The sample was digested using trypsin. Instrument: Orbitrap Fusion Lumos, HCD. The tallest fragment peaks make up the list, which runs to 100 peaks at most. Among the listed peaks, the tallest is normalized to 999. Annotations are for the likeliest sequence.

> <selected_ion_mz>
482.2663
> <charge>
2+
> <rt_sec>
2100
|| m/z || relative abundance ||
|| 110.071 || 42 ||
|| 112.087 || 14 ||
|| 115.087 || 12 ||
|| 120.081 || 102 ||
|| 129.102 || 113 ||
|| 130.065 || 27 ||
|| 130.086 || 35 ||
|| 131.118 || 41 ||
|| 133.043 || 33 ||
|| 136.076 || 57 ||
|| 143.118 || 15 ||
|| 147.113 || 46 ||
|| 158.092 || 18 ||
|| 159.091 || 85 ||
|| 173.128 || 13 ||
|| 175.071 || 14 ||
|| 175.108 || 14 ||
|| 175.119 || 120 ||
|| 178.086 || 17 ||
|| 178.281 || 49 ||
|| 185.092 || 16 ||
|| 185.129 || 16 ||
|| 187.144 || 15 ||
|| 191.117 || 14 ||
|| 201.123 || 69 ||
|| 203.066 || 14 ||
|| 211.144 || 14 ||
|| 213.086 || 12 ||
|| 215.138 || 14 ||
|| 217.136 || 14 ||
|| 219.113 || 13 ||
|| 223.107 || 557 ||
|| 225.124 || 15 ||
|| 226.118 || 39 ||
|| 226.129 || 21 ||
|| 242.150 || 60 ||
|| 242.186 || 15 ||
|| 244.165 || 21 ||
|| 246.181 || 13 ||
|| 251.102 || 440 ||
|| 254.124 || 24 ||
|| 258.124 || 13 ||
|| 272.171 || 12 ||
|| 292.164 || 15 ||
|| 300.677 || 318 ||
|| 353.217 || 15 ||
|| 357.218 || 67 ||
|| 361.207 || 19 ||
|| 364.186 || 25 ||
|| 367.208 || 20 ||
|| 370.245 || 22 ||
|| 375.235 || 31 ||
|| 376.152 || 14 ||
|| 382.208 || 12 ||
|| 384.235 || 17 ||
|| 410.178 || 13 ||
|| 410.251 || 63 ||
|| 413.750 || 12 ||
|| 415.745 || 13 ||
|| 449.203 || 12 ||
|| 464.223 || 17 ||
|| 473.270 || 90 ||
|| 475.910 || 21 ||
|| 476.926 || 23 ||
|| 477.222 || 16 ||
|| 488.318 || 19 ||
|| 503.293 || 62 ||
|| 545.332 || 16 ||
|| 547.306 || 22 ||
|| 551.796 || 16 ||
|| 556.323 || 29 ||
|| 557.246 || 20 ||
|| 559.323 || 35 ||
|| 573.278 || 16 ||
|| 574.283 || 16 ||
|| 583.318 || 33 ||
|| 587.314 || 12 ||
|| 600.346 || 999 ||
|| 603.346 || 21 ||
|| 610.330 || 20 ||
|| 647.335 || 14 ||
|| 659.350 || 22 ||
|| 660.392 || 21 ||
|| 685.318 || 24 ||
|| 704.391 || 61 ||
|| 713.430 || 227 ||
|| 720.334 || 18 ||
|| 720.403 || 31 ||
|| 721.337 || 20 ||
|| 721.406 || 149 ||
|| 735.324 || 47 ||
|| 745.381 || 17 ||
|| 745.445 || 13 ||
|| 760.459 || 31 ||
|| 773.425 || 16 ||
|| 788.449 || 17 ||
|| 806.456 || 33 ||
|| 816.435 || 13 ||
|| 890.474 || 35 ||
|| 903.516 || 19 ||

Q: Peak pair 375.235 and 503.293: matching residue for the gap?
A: Gap 128.058: glutamine (Q), residue mass 128.059.

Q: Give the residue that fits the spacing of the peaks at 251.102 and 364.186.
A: Delta = 113.084; match: leucine or isoleucine (L/I) (residue mass 113.084).

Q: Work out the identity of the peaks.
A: 112.087: imm R-NH3, 136.076: imm Y, 158.092: y1-NH3, 173.128: internal-TV-CO, 175.119: y1, 201.123: internal-TV, 211.144: internal-LP, 223.107: a2, 226.118: internal-PQ, 251.102: b2, 292.164: y5-NH3++, 300.677: y5++, 357.218: y6++, 364.186: b3, 375.235: y3, 503.293: y4, 583.318: y5-NH3, 600.346: y5, 713.430: y6

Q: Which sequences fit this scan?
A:
  SYLPQTVR (prob. 95%)